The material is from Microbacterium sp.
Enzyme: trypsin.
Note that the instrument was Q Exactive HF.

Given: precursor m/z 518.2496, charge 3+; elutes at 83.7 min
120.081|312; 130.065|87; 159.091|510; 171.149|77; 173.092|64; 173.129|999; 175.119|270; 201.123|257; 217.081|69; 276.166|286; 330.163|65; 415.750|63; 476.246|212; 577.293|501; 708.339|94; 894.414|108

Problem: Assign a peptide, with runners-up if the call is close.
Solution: {"SITDLEWMTAETR": "secure"}

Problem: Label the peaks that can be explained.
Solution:
159.091	immonium W
173.092	TA internal
173.129	a2
175.119	y1
201.123	b2
217.081	TD internal
276.166	y2
330.163	ITD internal
476.246	y4
577.293	y5
708.339	y6
894.414	y7

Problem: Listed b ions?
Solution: b2.

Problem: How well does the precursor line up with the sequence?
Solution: m/z (calc) = 518.2486; error = +2.0 ppm.